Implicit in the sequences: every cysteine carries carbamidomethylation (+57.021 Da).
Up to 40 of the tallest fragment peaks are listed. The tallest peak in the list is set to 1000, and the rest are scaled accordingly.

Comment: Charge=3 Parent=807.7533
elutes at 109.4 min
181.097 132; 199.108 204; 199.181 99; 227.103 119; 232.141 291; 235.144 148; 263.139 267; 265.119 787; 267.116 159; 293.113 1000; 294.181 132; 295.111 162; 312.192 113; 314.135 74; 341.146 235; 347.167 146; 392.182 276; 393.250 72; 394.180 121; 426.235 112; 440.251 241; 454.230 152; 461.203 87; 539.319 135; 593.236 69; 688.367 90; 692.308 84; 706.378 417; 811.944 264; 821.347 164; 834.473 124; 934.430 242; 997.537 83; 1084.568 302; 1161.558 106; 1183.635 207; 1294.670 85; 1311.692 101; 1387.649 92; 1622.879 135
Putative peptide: YEVYMLPTLQVSYKPTDFVK
Estimated probability: 98%
PTMs: none
Molecular formula: C115H173N23O32S
Calculated mass: 2420.2338 Da
Precursor error: +1.8 ppm
Cleavages seen: 10 of 19
Residues whose order the peaks leave open: Y1-E2, Y4-L6, P7-L9, P15-D17, F18-K20
Assignments:
393.250  y3 +FVK
706.378  y6 +PTD
834.473  y7 +K
997.537  y8 +Y
1084.568  y9 +S
1183.635  y10 +V
1311.692  y11 +Q
1622.879  y14 +PTL
811.944  y14^2
293.113  b2 +YE
392.182  b3 +V
688.367  y6-18
1294.670  y11-17
265.119  a2
181.097  PT-18 internal
199.108  PT internal
235.144  VY-28 internal
263.139  VY internal
267.116  YM-28 internal
294.181  LPT-18 internal
295.111  YM internal
312.192  LPT internal
314.135  PTD internal
394.180  VYM internal
440.251  PTLQ internal
461.203  PTDF internal
539.319  PTLQV internal

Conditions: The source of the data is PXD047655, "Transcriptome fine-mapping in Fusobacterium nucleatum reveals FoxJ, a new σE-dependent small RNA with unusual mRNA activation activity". The sample was obtained from Fusobacterium nucleatum subsp. nucleatum ATCC 23726. Sample details: strain: ATCC 23726; material: cells; genome: NZ_CP028109.1. The peptides result from digestion with trypsin. Instrument used: Orbitrap Fusion. Fragmentation used: HCD.